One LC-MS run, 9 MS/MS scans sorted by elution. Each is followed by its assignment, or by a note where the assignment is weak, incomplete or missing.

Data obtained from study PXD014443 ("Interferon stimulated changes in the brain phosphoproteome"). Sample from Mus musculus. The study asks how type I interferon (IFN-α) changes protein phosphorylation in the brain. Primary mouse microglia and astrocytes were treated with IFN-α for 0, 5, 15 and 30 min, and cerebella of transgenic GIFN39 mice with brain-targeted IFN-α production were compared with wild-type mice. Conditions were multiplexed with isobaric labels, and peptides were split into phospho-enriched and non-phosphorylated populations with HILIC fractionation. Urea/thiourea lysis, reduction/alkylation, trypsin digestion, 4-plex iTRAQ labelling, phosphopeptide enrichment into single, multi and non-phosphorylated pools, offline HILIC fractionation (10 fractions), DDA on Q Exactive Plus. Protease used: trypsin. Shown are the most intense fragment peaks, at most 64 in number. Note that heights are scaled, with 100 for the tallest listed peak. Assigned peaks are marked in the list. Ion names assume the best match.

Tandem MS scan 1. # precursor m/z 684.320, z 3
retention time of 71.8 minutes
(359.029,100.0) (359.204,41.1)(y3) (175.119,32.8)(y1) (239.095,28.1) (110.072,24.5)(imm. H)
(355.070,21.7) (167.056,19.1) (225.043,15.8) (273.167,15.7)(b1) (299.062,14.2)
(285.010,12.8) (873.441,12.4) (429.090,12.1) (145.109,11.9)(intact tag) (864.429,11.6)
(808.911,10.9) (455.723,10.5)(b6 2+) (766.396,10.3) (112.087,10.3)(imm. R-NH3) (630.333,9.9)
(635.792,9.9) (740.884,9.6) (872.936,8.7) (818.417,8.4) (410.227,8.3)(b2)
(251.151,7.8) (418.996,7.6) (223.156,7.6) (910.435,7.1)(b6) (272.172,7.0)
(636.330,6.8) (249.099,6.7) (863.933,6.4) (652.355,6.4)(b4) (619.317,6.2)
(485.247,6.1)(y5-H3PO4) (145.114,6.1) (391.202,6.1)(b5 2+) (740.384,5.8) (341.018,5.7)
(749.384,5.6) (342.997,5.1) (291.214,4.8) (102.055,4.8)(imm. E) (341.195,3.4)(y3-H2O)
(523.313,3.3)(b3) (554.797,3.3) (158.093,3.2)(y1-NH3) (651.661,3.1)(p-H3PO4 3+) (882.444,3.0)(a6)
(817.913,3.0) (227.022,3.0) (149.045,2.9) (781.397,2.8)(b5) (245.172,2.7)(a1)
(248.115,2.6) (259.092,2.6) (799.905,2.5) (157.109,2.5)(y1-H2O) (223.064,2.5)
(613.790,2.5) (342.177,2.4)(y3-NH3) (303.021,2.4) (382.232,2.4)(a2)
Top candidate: (+144.10)-QHLEEELM(+15.99)AARGS(+79.97)PSR
Confidence: 99%
Chemical formula: C78[13C]3H136N26[15N]O31PS
Theoretical neutral mass: 2049.9425 Da
Protein match: Protein WWC2 (Wwc2, Q6NXJ0)
Measured neutral mass: 2049.938 Da

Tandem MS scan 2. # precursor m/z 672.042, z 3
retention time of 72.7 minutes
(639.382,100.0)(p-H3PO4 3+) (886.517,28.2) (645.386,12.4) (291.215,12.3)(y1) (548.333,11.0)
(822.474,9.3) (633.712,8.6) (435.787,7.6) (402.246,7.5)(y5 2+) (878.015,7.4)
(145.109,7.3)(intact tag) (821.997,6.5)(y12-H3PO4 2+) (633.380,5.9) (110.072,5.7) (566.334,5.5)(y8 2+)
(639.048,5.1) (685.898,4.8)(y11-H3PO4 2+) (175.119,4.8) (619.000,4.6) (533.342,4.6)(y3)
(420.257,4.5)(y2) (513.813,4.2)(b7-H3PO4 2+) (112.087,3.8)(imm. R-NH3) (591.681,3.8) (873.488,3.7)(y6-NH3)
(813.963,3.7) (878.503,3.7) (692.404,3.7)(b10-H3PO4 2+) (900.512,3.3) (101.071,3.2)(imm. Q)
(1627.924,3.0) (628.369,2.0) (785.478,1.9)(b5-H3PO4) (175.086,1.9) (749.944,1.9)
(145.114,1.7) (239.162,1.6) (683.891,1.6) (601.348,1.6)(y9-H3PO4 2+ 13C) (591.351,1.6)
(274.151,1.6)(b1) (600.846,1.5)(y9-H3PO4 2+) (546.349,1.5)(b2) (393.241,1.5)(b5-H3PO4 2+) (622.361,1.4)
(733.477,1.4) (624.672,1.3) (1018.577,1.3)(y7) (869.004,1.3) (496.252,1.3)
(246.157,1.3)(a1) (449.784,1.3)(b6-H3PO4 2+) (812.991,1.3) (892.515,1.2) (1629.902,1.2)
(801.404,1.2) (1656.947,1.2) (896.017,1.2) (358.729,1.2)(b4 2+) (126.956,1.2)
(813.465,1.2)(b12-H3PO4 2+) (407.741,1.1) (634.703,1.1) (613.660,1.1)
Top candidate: (+144.10)-EK(+144.10)GLS(+79.97)LQSNRIEK(+144.10)
Confidence: 99%
Chemical formula: C75[13C]9H149N23[15N]3O28P
Theoretical neutral mass: 2013.0985 Da
Protein match: Fasciculation and elongation protein zeta-1 (Fez1, Q8K0X8)
Measured neutral mass: 2013.104 Da

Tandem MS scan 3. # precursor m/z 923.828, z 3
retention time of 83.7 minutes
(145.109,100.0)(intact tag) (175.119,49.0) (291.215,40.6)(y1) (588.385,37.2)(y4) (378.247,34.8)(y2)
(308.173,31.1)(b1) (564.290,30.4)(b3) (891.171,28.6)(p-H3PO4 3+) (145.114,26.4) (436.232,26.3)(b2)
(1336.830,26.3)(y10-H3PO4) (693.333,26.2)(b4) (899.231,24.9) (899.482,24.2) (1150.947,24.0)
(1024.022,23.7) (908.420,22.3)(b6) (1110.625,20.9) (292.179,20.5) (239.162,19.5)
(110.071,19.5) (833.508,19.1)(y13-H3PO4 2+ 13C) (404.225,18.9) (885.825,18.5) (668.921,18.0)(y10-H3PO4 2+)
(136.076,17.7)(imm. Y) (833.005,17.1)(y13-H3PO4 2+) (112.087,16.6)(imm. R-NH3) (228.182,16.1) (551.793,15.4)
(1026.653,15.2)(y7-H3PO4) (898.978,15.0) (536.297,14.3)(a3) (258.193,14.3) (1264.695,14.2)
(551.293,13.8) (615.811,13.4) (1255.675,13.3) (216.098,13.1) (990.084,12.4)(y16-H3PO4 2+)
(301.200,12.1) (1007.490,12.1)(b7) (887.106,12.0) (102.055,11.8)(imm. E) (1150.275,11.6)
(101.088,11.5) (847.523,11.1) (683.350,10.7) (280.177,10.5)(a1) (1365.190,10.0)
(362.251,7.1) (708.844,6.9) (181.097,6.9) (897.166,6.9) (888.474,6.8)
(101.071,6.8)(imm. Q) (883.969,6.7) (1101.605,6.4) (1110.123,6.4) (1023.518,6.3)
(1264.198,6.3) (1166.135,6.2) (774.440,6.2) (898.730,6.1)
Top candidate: (+144.10)-YQQETNVSQLPGRPK(+144.10)S(+79.97)PLSK(+144.10)
Confidence: 99%
Chemical formula: C110[13C]9H198N32[15N]3O38P
Theoretical neutral mass: 2768.4588 Da
Protein match: Protein TANC2 (Tanc2, A2A690)
Measured neutral mass: 2768.462 Da

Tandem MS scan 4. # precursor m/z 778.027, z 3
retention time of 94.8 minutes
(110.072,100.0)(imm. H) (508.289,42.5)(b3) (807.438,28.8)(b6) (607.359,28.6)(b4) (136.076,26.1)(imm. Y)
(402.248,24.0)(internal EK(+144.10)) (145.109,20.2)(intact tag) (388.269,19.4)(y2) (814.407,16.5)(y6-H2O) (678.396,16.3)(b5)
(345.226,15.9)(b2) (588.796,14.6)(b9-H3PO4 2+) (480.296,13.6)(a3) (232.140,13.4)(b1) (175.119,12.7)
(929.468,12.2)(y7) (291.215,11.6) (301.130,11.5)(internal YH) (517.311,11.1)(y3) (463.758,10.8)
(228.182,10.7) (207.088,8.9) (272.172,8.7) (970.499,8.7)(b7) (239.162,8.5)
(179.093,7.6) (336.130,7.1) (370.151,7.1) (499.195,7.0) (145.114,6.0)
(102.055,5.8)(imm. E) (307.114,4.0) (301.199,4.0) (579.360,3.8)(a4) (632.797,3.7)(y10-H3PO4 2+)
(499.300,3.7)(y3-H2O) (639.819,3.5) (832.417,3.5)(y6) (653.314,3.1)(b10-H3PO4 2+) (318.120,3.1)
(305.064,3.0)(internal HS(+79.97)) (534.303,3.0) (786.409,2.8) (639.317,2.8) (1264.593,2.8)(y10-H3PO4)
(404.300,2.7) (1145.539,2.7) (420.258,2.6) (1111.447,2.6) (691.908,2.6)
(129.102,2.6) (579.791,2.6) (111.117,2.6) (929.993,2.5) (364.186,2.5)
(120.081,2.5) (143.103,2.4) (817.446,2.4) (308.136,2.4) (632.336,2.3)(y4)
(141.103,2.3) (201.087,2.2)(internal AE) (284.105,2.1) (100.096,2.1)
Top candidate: (+144.10)-SLYVAEYHS(+79.97)EPAEDEK(+144.10)P
Confidence: 99%
Chemical formula: C95[13C]6H151N22[15N]2O37P
Theoretical neutral mass: 2331.0552 Da
Protein match: Probable ATP-dependent RNA helicase DDX6 (Ddx6, P54823)
Measured neutral mass: 2331.059 Da

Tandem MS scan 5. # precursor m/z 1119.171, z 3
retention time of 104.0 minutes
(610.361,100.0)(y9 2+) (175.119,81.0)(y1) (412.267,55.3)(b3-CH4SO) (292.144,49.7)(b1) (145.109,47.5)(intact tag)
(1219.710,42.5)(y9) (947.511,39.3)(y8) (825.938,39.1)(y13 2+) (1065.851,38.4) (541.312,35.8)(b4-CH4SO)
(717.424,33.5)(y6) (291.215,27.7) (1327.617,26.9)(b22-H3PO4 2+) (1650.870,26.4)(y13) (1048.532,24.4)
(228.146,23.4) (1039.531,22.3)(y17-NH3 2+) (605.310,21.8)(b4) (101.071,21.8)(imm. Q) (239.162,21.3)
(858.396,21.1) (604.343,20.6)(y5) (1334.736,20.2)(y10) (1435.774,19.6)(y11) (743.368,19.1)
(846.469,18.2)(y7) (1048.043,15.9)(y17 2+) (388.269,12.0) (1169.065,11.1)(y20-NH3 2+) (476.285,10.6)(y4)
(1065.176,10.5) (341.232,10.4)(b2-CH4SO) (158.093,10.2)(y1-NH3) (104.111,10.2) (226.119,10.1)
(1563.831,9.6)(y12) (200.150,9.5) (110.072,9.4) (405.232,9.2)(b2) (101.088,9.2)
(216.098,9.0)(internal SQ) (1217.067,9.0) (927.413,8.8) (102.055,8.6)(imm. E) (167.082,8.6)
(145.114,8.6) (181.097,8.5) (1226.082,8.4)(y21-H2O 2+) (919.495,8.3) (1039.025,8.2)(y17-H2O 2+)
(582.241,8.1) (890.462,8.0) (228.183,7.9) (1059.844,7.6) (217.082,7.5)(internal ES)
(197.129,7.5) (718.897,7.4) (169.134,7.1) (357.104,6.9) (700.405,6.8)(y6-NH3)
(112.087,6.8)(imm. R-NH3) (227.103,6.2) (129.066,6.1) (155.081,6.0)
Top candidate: (+144.10)-M(+15.99)LAES(+79.97)DDSGDEESVSQTDK(+144.10)TELQSTLR
Confidence: 75%
Not ruled out: (+144.10)-M(+15.99)LAESDDS(+79.97)GDEESVSQTDK(+144.10)TELQSTLR (confidence 25%)
The doubt is over which residue is modified.
Protein match: Oxysterol-binding protein 1 (Osbp, Q3B7Z2)
Measured neutral mass: 3354.491 Da

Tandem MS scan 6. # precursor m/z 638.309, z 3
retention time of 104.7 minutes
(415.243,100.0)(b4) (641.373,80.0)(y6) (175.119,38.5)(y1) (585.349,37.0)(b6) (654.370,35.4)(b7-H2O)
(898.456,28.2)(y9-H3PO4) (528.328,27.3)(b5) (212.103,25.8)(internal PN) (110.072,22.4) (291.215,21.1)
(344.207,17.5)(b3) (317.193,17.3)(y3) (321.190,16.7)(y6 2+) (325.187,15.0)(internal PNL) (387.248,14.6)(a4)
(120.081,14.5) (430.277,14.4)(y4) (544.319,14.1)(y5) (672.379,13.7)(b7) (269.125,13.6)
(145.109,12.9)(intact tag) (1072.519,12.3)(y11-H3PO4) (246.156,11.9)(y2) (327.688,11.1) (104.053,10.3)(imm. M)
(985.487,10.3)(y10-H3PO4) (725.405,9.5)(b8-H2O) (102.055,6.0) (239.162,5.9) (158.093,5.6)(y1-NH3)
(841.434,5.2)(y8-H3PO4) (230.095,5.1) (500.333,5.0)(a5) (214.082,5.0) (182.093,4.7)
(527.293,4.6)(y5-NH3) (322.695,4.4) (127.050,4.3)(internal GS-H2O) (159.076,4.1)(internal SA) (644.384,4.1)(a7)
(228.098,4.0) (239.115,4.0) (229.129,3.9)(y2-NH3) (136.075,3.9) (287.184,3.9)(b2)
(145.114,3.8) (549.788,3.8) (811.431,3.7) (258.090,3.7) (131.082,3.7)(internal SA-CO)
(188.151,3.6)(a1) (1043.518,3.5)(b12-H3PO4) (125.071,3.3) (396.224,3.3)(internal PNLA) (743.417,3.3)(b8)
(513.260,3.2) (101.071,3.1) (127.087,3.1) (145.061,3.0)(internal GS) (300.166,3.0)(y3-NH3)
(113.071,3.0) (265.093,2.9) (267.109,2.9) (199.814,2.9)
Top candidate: (+144.10)-AAGALGSASSGS(+79.97)MPNLAAR
Confidence: 95%
Chemical formula: C72[13C]3H130N24[15N]O29PS
Theoretical neutral mass: 1911.8996 Da
Protein match: FERM domain-containing protein 4A (Frmd4a, Q8BIE6)
Measured neutral mass: 1911.905 Da

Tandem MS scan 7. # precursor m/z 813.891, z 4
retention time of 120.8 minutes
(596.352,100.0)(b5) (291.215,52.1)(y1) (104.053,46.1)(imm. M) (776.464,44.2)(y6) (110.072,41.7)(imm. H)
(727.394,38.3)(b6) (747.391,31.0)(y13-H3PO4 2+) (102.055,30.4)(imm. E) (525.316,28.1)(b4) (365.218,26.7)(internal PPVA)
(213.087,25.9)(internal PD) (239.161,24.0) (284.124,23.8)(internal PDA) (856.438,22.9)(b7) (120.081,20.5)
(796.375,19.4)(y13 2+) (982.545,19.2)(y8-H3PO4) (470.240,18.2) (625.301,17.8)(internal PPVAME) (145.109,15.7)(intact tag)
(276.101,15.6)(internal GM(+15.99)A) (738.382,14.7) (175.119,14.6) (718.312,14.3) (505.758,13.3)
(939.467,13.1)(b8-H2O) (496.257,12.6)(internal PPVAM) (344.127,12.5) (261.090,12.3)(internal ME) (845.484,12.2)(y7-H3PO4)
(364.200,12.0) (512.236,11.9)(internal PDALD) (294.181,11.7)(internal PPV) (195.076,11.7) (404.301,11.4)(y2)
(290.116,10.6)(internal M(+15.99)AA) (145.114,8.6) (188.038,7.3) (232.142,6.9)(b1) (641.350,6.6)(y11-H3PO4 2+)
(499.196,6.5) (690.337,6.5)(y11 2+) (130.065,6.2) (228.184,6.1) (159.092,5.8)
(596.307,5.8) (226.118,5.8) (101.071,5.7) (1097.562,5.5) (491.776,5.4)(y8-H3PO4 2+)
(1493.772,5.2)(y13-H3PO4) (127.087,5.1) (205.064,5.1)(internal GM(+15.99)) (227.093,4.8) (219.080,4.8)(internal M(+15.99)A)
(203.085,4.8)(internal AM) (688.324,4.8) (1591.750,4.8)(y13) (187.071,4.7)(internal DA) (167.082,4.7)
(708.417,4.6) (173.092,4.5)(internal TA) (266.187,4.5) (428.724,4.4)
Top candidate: (+144.10)-SPPVAMETASTGM(+15.99)AAVPDALDHS(+79.97)PSSTLK(+144.10)
Confidence: 90%
Chemical formula: C129[13C]6H223N34[15N]2O50PS2
Theoretical neutral mass: 3251.5335 Da
Protein match: Reticulon-1 (Rtn1, Q8K0T0)
Measured neutral mass: 3251.535 Da

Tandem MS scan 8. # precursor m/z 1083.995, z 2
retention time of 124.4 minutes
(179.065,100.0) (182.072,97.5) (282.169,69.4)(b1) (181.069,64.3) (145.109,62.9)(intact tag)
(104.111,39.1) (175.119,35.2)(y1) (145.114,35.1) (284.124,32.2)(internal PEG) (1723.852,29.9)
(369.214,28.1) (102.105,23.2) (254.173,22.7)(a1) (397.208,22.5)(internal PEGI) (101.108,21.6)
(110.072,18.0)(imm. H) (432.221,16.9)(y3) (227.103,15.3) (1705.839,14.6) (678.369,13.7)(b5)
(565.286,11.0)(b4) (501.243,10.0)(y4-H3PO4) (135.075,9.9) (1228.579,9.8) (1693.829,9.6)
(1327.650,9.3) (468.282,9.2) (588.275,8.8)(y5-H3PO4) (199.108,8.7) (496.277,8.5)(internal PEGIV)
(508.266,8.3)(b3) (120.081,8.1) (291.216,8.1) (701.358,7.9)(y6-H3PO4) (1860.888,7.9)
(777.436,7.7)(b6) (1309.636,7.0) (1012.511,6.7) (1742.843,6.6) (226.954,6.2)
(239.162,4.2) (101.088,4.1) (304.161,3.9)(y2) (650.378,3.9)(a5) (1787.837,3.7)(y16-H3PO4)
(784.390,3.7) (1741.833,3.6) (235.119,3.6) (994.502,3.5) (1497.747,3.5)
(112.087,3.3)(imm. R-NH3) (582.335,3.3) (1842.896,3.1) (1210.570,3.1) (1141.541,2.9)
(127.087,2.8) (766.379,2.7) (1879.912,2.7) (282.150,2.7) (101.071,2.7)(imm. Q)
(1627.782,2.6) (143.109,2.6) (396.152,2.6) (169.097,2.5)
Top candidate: (+144.10)-HPEGIVSEVEM(+15.99)LSS(+79.97)QER
Confidence: 90%
Not ruled out: (+144.10)-HPEGIVSEVEM(+15.99)LS(+79.97)SQER (confidence 5%)
The doubt is over which residue is modified.
Chemical formula: C84[13C]3H144N24[15N]O35PS
Theoretical neutral mass: 2165.9786 Da
Protein match: A-kinase anchor protein 12 (Akap12, Q9WTQ5)
Measured neutral mass: 2165.975 Da

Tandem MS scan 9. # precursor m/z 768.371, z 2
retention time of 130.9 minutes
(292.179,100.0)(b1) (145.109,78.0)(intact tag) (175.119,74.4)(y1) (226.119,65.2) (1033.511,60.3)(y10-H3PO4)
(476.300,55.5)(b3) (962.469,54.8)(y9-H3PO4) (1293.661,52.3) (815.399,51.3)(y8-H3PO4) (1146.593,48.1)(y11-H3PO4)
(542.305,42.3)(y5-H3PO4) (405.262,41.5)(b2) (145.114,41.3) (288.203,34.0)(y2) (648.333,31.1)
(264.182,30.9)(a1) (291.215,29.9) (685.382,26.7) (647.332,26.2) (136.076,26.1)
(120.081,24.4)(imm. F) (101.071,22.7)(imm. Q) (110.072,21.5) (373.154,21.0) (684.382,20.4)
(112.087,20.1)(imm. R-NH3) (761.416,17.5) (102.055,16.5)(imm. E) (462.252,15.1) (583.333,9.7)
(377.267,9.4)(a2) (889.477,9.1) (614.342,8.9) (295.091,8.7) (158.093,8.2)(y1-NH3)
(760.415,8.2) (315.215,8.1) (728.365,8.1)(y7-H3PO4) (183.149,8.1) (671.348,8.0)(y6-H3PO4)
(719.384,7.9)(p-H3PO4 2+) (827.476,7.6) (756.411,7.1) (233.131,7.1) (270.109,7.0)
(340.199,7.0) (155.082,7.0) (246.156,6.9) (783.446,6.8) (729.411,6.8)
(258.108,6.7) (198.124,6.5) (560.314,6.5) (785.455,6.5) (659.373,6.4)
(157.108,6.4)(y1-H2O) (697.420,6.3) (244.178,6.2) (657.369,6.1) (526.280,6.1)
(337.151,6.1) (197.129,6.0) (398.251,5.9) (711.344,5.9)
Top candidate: (+144.10)-FIAFSGEGQS(+79.97)LR
Confidence: 95%
Chemical formula: C63[13C]3H103N17[15N]O22P
Theoretical neutral mass: 1534.7303 Da
Protein match: Ubiquitin recognition factor in ER-associated degradation protein 1 (Ufd1, P70362)
Measured neutral mass: 1534.727 Da